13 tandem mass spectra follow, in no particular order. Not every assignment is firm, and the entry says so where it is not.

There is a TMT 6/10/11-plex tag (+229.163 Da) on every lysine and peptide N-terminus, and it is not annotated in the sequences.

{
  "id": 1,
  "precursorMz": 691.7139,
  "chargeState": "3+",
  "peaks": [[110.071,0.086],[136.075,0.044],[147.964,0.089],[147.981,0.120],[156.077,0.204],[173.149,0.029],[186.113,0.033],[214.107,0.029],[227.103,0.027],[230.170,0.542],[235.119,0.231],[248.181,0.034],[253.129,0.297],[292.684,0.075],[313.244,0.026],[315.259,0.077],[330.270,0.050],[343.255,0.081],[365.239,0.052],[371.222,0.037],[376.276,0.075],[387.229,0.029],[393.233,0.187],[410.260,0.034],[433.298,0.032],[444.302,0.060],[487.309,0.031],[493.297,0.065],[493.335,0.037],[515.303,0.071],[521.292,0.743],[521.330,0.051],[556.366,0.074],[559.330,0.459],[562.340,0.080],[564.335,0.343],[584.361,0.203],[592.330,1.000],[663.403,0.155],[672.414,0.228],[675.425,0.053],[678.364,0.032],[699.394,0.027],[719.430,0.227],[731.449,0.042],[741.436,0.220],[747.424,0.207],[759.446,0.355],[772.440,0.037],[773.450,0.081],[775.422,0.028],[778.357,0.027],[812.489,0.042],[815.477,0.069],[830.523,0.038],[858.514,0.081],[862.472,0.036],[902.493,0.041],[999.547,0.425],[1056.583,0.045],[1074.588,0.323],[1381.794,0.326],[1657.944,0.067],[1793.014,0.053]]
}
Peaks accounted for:
110.071 → imm H
136.075 → imm Y
156.077 → y1
230.170 → tag ion
235.119 → y2-H2O
253.129 → y2
315.259 → a1
343.255 → b1
387.229 → y4++
444.302 → b2
559.330 → b3
584.361 → PEK internal
672.414 → b4
731.449 → a5
741.436 → b5-H2O
747.424 → PEKY internal
759.446 → b5
773.450 → y4
830.523 → a6
858.514 → b6
902.493 → y5
999.547 → y6
1056.583 → b8-H2O
1074.588 → b8
1657.944 → b11
Top candidate: LTDISVTDPEKYPH, 99%
Share of listed intensity explained: 50%
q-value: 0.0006

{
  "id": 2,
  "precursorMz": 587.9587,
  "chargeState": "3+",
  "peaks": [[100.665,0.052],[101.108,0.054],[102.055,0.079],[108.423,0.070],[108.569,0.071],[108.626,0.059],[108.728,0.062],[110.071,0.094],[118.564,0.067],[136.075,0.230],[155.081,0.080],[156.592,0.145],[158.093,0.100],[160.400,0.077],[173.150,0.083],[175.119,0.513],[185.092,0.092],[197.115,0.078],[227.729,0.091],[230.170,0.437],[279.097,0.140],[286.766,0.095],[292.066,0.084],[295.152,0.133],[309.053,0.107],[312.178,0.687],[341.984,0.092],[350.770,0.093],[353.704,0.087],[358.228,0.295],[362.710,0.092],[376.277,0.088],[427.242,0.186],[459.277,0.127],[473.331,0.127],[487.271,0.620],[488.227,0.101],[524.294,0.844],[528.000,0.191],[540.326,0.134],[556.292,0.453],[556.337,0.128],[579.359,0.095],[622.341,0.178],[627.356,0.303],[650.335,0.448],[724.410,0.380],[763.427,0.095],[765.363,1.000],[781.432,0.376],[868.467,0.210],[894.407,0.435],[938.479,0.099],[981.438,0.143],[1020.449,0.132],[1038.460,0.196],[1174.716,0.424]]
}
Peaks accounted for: no assignments
Top candidate: unknown

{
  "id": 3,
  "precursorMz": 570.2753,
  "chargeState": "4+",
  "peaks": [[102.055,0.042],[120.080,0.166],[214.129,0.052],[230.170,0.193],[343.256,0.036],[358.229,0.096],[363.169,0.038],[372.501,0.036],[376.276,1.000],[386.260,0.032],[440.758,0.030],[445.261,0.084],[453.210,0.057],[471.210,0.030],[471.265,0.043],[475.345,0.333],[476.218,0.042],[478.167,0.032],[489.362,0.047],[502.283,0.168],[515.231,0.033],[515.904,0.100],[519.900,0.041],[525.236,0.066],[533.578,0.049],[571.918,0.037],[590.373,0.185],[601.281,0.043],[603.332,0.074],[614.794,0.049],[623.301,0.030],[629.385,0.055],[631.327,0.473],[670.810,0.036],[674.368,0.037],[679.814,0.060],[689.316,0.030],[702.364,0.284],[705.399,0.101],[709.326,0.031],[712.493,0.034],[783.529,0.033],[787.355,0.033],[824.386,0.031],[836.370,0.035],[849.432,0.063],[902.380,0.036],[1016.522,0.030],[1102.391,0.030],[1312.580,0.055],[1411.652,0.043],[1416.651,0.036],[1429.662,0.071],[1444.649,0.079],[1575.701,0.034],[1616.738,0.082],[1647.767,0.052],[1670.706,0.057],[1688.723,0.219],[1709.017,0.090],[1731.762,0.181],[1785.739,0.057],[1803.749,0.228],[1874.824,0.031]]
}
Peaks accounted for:
102.055 → imm E
120.080 → imm F
230.170 → tag ion
358.229 → b1
376.276 → y1
445.261 → b2
475.345 → y2
502.283 → b3
590.373 → y3
603.332 → a4
631.327 → b4
674.368 → a5
702.364 → b5
705.399 → y4
824.386 → y12++
849.432 → b6
1312.580 → y9-H2O
1411.652 → y10-H2O
1416.651 → a11
1429.662 → y10
1444.649 → b11
1647.767 → y12
1670.706 → b13-H2O
1688.723 → b13
1785.739 → b14-H2O
1803.749 → b14
Top candidate: QSGEAFVELESEDDVK + a calcium ion in place of two protons (+37.947 Da) (site open), 90%
Protein match: Heteroous nuclear ribonucleoprotein F (HNRNPF, A0A8I3PTS4)
Position in protein: 53-68
Organism: Canis lupus

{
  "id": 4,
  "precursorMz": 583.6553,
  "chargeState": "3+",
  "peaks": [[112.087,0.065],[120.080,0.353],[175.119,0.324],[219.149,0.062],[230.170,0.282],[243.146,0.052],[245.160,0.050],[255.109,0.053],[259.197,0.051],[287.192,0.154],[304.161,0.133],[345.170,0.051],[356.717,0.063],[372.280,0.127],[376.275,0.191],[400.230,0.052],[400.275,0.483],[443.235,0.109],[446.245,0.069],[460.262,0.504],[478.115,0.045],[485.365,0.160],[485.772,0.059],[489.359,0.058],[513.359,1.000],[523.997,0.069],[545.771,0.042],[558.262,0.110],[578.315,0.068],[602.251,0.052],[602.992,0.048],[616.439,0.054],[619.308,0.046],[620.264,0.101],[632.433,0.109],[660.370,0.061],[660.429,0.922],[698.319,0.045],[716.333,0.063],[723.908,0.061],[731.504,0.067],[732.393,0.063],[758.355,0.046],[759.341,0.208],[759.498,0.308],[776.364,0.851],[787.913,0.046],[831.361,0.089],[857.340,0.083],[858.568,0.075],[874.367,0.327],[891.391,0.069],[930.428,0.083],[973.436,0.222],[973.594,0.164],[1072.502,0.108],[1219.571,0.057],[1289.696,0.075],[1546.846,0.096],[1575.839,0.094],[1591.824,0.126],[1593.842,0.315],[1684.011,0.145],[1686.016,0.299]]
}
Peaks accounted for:
112.087 → imm R-NH3
120.080 → imm F
175.119 → y1
230.170 → tag ion
259.197 → a1
287.192 → b1
304.161 → y2
345.170 → y5++
372.280 → a2
400.275 → b2
443.235 → y3-NH3
460.262 → y3
485.365 → a3
513.359 → b3
558.262 → y4-NH3
632.433 → a4
660.429 → b4
731.504 → a5
758.355 → y6-H2O
759.341 → y6-NH3
759.498 → b5
776.364 → y6
858.568 → b6
874.367 → y7-NH3
891.391 → y7
973.436 → y8-NH3
973.594 → b7
1072.502 → y9-NH3
1219.571 → y10-NH3
1289.696 → b10
Top candidate: GLIFVVDSNDRER, 99%
Share of listed intensity explained: 72%
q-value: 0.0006

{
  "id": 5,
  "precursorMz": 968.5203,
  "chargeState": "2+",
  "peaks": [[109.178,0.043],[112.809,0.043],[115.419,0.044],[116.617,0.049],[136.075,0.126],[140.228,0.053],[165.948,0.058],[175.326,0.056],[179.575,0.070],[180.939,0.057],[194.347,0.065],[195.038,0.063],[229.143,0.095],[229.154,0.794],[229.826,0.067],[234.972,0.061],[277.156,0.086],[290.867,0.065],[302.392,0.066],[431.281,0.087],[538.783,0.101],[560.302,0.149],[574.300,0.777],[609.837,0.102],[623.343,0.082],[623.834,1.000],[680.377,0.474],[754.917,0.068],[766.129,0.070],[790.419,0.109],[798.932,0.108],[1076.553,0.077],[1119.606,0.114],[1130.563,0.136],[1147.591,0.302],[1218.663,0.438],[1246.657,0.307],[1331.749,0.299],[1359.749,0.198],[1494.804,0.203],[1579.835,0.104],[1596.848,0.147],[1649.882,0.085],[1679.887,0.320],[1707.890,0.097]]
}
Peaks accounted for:
136.075 → imm Y
229.154 → y2
277.156 → LY internal
538.783 → b9++
574.300 → b10++
623.834 → b11++
680.377 → b12++
790.419 → b14++
1076.553 → b9
1130.563 → b10-NH3
1147.591 → b10
1218.663 → a11
1246.657 → b11
1331.749 → a12
1359.749 → b12
1579.835 → b14
1679.887 → a15
1707.890 → b15
Top candidate: SRPSSTSSGAVLYGQPL, 85%; else anything else, 15%
Share of listed intensity explained: 73%
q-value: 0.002
Protein match: Ubiquitin carboxyl-terminal hydrolase (USP4, A0A8C0NH91)
Position in protein: 589-605
Organism: Canis lupus

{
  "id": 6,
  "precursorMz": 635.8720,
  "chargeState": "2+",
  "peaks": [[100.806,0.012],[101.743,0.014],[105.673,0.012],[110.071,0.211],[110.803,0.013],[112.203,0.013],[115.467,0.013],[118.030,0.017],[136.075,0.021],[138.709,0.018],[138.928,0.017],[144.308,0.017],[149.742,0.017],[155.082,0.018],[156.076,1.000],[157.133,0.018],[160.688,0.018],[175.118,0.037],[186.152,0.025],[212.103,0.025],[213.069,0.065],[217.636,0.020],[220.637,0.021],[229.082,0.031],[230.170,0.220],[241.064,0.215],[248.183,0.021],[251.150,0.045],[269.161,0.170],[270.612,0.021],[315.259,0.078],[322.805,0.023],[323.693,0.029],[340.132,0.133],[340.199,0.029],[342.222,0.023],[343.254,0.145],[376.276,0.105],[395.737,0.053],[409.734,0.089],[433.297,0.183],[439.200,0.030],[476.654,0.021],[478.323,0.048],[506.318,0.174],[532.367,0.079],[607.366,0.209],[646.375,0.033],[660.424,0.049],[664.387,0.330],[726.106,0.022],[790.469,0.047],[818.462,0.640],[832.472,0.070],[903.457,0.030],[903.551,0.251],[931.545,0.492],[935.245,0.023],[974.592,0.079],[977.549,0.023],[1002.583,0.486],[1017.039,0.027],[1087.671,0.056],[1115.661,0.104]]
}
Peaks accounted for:
110.071 → imm H
136.075 → imm Y
155.082 → GP internal
156.076 → y1
212.103 → GPG internal
230.170 → tag ion
251.150 → y2-H2O
269.161 → y2
315.259 → a1
340.199 → y3
343.254 → b1
478.323 → a2
506.318 → b2
607.366 → b3
646.375 → b4-H2O
664.387 → b4
790.469 → a6
818.462 → b6
903.551 → a7
931.545 → b7
974.592 → a8
1002.583 → b8
1087.671 → a9
1115.661 → b9
Top candidate: LYTGPGLAIH, 99%
Share of listed intensity explained: 75%
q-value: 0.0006
Protein match: Zinc finger protein 207 (ZNF207, A0A8C0RL83)
Position in protein: 45-54
Organism: Canis lupus

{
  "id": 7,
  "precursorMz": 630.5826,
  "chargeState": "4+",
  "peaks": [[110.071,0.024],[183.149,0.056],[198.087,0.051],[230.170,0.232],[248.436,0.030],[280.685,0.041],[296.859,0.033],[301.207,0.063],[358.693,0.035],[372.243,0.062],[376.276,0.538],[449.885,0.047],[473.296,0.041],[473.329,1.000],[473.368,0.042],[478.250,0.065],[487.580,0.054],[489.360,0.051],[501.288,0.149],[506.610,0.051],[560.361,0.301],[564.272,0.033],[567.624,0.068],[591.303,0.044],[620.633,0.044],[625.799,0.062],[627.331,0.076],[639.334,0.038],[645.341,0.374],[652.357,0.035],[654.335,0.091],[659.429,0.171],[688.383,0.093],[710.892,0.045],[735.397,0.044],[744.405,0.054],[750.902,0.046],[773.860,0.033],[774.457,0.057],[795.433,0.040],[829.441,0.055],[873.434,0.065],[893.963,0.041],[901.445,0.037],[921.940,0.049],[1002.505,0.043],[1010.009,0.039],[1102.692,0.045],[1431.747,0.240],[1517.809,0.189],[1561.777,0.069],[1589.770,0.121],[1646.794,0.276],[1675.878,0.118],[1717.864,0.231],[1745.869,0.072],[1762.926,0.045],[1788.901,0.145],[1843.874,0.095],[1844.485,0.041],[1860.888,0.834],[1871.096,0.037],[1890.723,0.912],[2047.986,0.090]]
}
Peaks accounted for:
230.170 → tag ion
280.685 → y3++
301.207 → b1
372.243 → b2
376.276 → y1
473.296 → a3
473.329 → y2
501.288 → b3
560.361 → y3
627.331 → b5-H2O
645.341 → b5
654.335 → y10++
659.429 → y4
750.902 → y12-NH3++
774.457 → y5
829.441 → y14-H2O++
893.963 → y15-NH3++
1002.505 → b9
1010.009 → y18++
1517.809 → y12
1561.777 → a14
1589.770 → b14
1646.794 → b15
1675.878 → y14
1717.864 → a16
1745.869 → b16
1843.874 → b17-NH3
1860.888 → b17
Top candidate: AAESGAQSAPLPLEGVDVSPK + a calcium ion in place of two protons (+37.947 Da) (site open), 90%
Protein match: peptidylprolyl isomerase (FKBP4, E2QWF5)
Position in protein: 8-28
Organism: Canis lupus

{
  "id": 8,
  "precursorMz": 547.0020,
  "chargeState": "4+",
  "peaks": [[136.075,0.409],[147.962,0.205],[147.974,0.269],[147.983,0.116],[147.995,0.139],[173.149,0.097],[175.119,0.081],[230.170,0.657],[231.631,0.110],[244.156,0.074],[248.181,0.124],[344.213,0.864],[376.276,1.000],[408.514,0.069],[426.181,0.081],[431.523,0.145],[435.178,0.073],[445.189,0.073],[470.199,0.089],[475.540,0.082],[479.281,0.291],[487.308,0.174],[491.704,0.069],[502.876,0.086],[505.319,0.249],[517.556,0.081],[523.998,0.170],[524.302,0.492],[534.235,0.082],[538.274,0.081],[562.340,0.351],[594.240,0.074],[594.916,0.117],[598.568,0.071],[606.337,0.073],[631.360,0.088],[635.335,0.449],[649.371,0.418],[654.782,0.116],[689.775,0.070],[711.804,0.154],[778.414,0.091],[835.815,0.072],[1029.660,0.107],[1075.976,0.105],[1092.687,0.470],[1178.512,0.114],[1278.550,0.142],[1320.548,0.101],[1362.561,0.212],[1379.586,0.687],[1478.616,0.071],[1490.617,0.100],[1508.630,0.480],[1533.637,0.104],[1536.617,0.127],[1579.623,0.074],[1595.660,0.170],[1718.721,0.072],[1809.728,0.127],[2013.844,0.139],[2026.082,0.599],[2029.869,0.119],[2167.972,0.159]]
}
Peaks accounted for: no assignments
Top candidate: none found

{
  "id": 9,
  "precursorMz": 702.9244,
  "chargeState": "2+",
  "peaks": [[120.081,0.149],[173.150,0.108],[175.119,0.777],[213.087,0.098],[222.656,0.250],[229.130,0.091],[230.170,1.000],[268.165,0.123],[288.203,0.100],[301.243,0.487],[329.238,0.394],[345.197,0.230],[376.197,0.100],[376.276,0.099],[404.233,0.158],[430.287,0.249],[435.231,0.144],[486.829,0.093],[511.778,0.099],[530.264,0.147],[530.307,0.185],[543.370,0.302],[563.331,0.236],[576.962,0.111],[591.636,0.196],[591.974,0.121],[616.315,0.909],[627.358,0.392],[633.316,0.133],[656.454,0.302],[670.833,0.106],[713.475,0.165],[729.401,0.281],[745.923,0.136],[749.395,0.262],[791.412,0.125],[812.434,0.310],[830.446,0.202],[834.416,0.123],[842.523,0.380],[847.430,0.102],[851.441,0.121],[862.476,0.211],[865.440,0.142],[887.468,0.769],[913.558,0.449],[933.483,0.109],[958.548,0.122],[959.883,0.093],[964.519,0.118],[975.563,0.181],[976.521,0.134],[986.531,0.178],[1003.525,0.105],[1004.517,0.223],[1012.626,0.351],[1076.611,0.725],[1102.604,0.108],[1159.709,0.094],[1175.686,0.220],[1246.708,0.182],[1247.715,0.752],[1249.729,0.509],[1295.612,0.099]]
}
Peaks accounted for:
120.081 → imm F
175.119 → y1
229.130 → y2-NH3
230.170 → tag ion
301.243 → a1
329.238 → b1
376.197 → y3-NH3
430.287 → b2
543.370 → b3
563.331 → y5
656.454 → b4
713.475 → b5
749.395 → y7
842.523 → b6
862.476 → y8
913.558 → b7
975.563 → y9
1012.626 → b8
1076.611 → y10
Top candidate: VTLIGEAVFAR, 99%
Share of listed intensity explained: 43%
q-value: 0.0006
Protein match: 6-phosphogluconate dehydrogenase, decarboxylating (PGD, A0A8C0NZ22)
Position in protein: 278-288
Organism: Canis lupus

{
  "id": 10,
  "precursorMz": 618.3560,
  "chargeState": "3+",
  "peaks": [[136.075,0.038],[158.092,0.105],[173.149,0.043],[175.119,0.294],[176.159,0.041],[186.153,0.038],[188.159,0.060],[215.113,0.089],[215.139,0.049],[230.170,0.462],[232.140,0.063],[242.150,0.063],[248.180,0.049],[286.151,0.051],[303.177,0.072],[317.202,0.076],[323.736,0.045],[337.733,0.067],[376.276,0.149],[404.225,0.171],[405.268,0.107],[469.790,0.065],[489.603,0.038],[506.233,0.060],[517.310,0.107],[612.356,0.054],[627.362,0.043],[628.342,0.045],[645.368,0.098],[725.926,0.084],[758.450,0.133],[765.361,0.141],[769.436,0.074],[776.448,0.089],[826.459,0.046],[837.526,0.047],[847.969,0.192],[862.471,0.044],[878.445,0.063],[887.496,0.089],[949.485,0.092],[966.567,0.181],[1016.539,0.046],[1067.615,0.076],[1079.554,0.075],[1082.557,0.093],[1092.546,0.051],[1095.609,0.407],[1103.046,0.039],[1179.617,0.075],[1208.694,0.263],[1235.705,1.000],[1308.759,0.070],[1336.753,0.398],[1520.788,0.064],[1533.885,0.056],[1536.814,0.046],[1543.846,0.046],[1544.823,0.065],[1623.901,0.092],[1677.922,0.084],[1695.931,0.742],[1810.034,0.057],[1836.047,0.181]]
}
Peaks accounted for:
136.075 → imm Y
158.092 → y1-NH3
175.119 → y1
215.113 → y2-NH3
230.170 → tag ion
232.140 → y2
286.151 → y3-NH3
303.177 → y3
317.202 → b1
337.733 → b2++
404.225 → y4
517.310 → y5
612.356 → precursor-H2O+++
627.362 → y6-H2O
628.342 → y6-NH3
645.368 → y6
758.450 → y7
837.526 → b3
887.496 → y8
966.567 → b4
1016.539 → y9
1067.615 → a5
1095.609 → b5
1208.694 → b6
1308.759 → a7
1336.753 → b7
Top candidate: SKYEELQITAGR, 99%
Share of listed intensity explained: 45%
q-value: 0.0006
Protein match: Keratin, type II cytoskeletal 1 (KRT1, P04264)
Position in protein: 375-386
Organism: Homo sapiens

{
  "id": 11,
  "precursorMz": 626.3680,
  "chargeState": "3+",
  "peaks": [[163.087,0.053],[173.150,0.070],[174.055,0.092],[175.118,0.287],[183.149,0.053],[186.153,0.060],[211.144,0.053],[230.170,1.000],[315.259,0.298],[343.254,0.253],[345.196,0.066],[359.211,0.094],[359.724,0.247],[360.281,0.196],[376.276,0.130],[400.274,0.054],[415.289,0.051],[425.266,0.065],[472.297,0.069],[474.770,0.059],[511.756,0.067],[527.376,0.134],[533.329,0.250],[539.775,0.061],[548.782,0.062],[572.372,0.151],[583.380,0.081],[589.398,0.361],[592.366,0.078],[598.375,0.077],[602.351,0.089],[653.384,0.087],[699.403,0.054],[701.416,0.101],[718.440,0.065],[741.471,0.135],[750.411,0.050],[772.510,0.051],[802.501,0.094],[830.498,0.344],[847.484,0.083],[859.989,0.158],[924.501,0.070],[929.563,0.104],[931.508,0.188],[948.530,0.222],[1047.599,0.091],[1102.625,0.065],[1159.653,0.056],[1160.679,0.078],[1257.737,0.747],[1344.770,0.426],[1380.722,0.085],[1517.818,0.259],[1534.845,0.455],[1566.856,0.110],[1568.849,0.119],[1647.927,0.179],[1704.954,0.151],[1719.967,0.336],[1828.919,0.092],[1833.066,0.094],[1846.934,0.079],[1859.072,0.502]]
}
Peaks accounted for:
175.118 → y1
183.149 → PL-CO internal
211.144 → PL internal
230.170 → tag ion
315.259 → a1
343.254 → b1
359.724 → y4++
415.289 → GK internal
474.770 → y6++
533.329 → b2
572.372 → y3-NH3
589.398 → y3
592.366 → a3
602.351 → b3-H2O
699.403 → b4-H2O
701.416 → y4-NH3
718.440 → y4
802.501 → a5
830.498 → b5
847.484 → y5
929.563 → b6
931.508 → y6-NH3
948.530 → y6
1047.599 → y7
1159.653 → b8
1160.679 → y8
1257.737 → y9
1344.770 → y10
1517.818 → y11-NH3
1534.845 → y11
Top candidate: IW[Trp->Kynurenin]SPLVTEEGKR, 90%
Share of listed intensity explained: 63%
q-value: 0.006

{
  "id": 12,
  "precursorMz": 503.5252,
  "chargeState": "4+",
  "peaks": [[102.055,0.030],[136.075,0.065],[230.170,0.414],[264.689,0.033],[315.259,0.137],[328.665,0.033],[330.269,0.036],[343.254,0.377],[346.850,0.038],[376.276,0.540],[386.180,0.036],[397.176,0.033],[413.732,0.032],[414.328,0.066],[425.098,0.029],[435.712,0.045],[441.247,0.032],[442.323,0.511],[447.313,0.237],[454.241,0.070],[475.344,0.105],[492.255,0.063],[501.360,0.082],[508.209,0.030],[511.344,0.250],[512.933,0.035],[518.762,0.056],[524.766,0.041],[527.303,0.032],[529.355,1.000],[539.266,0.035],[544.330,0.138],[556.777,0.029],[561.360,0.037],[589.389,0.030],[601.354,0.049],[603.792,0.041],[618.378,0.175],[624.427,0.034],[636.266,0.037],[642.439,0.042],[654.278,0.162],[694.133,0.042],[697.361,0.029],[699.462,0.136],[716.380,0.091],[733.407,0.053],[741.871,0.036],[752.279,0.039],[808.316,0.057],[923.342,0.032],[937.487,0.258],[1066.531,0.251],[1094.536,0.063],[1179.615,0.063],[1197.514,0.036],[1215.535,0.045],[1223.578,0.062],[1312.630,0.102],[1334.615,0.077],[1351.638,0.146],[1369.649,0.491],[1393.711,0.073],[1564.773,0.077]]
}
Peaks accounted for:
102.055 → imm E
230.170 → tag ion
315.259 → a1
343.254 → b1
376.276 → y1
414.328 → a2
425.098 → GAE[Cation:Ca]E internal
442.323 → b2
447.313 → y2
501.360 → a3
511.344 → b3-H2O
529.355 → b3
544.330 → y3-NH3
561.360 → y3
601.354 → y4-NH3
618.378 → y4
624.427 → b4-H2O
642.439 → b4
699.462 → b5
716.380 → y5-NH3
733.407 → y5
741.871 → y12++
937.487 → b7
1066.531 → b8
1179.615 → b9
1223.578 → y9-H2O
1312.630 → y10
1351.638 → y11-H2O
1369.649 → y11
1393.711 → b11
1564.773 → b13
Top candidate: LVSIGAEEIVDGNAK and a calcium ion in place of two protons (+37.947 Da), position not fixed by the fragments, 90%
Protein match: Actinin alpha 4 (ACTN4, A0A8C0N6D7)
Position in protein: 126-140
Organism: Canis lupus

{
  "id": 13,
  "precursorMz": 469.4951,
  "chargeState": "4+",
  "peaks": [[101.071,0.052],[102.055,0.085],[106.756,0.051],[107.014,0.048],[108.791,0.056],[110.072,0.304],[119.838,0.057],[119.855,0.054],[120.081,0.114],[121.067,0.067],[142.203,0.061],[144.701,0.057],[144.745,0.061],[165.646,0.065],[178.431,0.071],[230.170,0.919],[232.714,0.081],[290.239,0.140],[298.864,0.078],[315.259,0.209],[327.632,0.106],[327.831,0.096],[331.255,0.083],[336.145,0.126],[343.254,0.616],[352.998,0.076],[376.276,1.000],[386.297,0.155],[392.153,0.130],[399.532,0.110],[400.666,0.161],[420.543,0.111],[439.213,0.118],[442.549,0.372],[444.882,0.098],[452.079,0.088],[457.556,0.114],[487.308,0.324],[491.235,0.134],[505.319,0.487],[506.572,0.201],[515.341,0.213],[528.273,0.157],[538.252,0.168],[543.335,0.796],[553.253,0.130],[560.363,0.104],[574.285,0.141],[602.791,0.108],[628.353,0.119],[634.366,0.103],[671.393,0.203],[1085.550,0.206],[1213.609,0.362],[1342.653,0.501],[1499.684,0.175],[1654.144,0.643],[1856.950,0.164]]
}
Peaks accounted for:
101.071 → imm Q
102.055 → imm E
120.081 → imm F
230.170 → tag ion
315.259 → a1
343.254 → b1
376.276 → y1
386.297 → a2
487.308 → y2-H2O
505.319 → y2
515.341 → a3
543.335 → b3
553.253 → y7++
602.791 → y8++
671.393 → b4
1499.684 → b11
Top candidate: IAEQVASFQEEK with a calcium ion in place of two protons (+37.947 Da) (unlocalised), 90%
Protein match: Catenin alpha-1 (CTNNA1, A0A8C0SQK1)
Position in protein: 696-707
Organism: Canis lupus

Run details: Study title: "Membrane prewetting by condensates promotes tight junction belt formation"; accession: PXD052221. Material from Canis lupus familiaris was analysed. The proteins underwent trypsin digestion. Data acquired on Orbitrap Fusion Lumos.